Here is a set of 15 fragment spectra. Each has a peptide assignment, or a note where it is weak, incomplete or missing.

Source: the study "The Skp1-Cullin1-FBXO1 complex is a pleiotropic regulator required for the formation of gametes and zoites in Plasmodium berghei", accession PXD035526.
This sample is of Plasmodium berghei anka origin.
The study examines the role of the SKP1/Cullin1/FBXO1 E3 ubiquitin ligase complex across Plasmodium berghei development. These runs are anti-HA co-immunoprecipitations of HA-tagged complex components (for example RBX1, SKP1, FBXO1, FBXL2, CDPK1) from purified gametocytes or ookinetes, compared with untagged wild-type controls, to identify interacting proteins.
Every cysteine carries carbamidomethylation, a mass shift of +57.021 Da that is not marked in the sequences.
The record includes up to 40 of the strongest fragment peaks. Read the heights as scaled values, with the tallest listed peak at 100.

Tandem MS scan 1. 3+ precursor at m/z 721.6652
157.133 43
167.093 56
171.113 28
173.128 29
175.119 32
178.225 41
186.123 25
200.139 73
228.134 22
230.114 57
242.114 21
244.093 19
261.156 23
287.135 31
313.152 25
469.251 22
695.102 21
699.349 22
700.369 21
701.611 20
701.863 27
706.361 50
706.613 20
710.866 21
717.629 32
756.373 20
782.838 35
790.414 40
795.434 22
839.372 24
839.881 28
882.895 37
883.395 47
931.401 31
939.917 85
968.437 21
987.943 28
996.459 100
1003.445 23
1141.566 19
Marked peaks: none
Best match: unidentified

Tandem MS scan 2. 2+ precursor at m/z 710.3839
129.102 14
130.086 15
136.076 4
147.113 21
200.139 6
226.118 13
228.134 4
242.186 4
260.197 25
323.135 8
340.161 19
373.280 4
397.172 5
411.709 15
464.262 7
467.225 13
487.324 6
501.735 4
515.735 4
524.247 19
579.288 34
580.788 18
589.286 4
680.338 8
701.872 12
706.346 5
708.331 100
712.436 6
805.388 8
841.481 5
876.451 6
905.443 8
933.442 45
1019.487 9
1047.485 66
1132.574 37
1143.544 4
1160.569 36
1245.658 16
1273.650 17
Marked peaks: none
Best match: no peptide assigned

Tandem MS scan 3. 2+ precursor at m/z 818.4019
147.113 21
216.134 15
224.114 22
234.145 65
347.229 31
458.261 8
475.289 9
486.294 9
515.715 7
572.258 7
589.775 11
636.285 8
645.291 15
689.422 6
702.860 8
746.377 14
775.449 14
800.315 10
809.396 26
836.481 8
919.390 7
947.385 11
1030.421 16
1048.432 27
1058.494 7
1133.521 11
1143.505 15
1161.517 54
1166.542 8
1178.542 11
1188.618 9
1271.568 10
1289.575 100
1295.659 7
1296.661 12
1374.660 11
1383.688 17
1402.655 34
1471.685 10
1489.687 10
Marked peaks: none
Best match: no reliable match

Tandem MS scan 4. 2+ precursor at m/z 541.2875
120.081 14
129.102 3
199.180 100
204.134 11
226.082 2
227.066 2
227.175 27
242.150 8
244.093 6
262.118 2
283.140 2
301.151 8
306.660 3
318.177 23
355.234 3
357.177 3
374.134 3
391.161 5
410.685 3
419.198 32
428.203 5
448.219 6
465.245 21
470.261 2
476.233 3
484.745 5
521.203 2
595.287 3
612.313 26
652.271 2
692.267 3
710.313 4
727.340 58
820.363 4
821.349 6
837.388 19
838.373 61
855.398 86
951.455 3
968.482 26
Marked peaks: none
Best match: no confident match

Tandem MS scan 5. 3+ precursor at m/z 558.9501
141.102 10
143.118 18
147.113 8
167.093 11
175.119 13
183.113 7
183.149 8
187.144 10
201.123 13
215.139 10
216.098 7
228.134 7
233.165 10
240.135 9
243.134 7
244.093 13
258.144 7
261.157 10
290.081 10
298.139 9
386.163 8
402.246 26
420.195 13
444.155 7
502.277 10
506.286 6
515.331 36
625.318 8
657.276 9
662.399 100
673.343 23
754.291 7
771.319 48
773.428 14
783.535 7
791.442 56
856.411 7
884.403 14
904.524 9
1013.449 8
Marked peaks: y(1) = 175.119; y(3) = 402.246; y(4) = 515.331; y(5) = 662.399; y(6) = 791.442; y(7) = 904.524; b(5) = 657.276; b(6) = 771.319; b(6)^2 = 386.163; b(7) = 884.403; b(8) = 1013.449; y(6)-H2O = 773.428; b(4)-H3PO4 = 502.277; b(6)-H3PO4 = 673.343; b(6)-NH3 = 754.291; a(7) = 856.411; internal-IE-CO = 215.139; internal-NI = 228.134; internal-FL-CO = 233.165; internal-IE = 243.134; internal-FL = 261.157
Best match: YRS[Phospho]IGNIEFLNLR, probability 90%; or Y[Phospho]RSIGNIEFLNLR, probability 5%
The peaks do not settle the modification site.
Precursor mass error: -0.3 ppm

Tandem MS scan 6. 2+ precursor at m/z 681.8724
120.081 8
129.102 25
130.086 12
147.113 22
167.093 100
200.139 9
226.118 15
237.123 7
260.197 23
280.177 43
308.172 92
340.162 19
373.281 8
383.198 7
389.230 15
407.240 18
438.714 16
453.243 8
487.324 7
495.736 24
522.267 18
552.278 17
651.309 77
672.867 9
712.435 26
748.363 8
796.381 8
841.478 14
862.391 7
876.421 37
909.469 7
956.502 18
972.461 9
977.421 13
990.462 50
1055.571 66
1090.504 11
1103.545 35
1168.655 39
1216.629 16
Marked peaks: y(1) = 147.113; y(2) = 260.197; y(3) = 373.281; b(2) = 226.118; y(1)-H2O = 129.102; y(1)-NH3 = 130.086; y(10)-NH3 = 1216.629; b(8)-NH3 = 972.461; parent-NH3^2 = 672.867
Best match: QPIT[Phospho]DIIQIIK as its M+1 isotope, probability 45%; or QPIT[Phospho]DIIQ[Deamidated]IIK, probability 35%; or Q[Deamidated]PIT[Phospho]DIIQIIK, probability 5%

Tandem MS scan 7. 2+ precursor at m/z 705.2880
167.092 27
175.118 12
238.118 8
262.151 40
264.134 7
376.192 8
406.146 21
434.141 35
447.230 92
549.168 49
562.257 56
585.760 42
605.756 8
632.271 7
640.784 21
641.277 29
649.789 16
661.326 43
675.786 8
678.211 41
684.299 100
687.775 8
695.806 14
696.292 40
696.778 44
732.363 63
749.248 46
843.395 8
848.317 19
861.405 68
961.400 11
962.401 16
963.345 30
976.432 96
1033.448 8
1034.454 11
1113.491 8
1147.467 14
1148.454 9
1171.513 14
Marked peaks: y(2) = 262.151; y(3) = 376.192; y(4) = 447.230; y(5) = 562.257; y(6) = 661.326; y(11)^2 = 640.784; b(6) = 749.248; b(7) = 848.317; b(8) = 963.345; b(10) = 1148.454; y(11)-NH3^2 = 632.271; parent-H2O^2 = 696.292; parent-NH3^2 = 696.778; y(11)^2 M+1 = 641.277
Best match: ESS[Phospho]DHIVN[Deamidated]ANN[Deamidated]K, probability 50%; or ES[Phospho]SDHIVN[Deamidated]ANN[Deamidated]K, probability 45%
The peaks do not settle the modification site.

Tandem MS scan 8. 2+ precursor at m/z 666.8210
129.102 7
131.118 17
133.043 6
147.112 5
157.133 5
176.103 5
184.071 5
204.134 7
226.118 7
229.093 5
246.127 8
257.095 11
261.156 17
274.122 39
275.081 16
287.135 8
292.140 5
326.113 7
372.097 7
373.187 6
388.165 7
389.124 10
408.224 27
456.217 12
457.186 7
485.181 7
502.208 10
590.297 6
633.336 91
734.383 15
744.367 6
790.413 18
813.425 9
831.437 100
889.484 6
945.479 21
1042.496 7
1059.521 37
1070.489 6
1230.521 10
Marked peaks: none
Best match: unidentified

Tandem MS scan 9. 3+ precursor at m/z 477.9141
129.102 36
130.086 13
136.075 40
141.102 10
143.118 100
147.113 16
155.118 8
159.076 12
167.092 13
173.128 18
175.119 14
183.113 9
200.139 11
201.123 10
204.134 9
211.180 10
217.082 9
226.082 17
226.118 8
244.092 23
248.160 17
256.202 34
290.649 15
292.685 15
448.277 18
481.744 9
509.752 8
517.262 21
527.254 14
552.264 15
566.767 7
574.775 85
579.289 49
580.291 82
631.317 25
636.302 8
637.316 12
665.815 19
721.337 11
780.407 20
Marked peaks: none
Best match: no reliable match

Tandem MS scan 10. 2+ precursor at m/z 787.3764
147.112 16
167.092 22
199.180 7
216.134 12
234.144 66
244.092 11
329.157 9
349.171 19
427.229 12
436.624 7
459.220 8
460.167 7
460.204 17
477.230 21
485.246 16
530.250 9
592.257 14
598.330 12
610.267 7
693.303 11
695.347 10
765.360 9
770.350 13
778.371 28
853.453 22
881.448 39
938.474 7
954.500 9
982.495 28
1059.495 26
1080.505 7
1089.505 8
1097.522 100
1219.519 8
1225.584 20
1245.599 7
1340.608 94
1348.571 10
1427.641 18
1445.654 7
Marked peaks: y(1) = 147.112; y(2) = 234.144; y(3) = 349.171; y(5) = 592.257; y(12) = 1445.654; b(8) = 982.495; b(10) = 1225.584; b(11) = 1340.608; b(12) = 1427.641; y(2)-H2O = 216.134; y(4)-H2O = 460.204; a(8) = 954.500; parent-H2O^2 = 778.371; internal-NE = 244.092
Best match: KLY[Phospho]SPSIINEN[Deamidated]SK, probability 85%; or KLY[Phospho]SPSIIN[Deamidated]ENSK, probability 15%
The peaks do not settle the modification site.
Precursor mass error: -3.4 ppm

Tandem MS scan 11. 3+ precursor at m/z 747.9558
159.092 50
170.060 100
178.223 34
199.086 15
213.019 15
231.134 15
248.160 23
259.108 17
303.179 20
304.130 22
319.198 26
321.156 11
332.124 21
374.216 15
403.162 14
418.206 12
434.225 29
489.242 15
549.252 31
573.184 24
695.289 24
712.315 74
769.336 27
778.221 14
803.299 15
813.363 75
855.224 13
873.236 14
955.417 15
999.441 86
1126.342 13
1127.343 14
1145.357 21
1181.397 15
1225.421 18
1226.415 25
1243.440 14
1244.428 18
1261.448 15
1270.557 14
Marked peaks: none
Best match: no reliable match

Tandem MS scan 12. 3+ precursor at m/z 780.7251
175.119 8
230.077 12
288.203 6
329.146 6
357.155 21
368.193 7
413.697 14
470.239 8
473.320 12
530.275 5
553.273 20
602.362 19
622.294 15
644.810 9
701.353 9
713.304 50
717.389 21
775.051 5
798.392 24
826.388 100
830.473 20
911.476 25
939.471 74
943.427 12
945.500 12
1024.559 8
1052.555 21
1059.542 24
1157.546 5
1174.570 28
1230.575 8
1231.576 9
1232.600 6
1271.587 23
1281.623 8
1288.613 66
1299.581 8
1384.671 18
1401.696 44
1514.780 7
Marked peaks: none
Best match: no confident match

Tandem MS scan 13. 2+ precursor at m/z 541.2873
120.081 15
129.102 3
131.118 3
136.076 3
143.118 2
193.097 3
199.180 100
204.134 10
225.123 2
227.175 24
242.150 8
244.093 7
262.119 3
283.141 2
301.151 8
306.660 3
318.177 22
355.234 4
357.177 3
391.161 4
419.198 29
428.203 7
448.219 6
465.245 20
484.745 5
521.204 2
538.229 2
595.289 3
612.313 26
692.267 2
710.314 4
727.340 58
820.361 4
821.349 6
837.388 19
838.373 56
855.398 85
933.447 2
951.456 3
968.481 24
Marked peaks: none
Best match: not identified

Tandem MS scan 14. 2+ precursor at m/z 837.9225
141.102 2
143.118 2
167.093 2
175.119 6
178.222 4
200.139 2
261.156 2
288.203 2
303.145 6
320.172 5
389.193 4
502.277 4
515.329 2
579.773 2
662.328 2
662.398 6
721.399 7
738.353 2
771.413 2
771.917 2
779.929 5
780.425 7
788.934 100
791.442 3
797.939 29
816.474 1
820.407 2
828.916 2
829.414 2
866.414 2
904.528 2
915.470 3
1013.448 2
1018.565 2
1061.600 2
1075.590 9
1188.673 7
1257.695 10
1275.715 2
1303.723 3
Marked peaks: y(1) = 175.119; y(2) = 288.203; y(4) = 515.329; y(5) = 662.398; y(6) = 791.442; y(7) = 904.528; y(8) = 1018.565; y(9) = 1075.590; y(10) = 1188.673; b(2) = 320.172; b(8) = 1013.448; y(11)-H3PO4 = 1257.695; b(2)-NH3 = 303.145; b(3)-H3PO4 = 389.193; b(4)-H3PO4 = 502.277; b(8)-H3PO4 = 915.470; parent-H3PO4^2 = 788.934; parent-H2O^2 = 828.916; parent-NH3^2 = 829.414; internal-FL = 261.156
Best match: YRS[Phospho]IGNIEFLNLR, probability 99%
Precursor mass error: +0.8 ppm

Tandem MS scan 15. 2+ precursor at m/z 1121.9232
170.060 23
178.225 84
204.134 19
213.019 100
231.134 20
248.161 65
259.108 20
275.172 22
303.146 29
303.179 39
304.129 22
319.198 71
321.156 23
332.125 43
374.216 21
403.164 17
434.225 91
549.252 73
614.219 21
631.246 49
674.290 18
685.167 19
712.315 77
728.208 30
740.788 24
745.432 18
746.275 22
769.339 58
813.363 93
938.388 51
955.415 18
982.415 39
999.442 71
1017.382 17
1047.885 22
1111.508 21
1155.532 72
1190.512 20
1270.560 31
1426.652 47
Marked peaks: none
Best match: no peptide assigned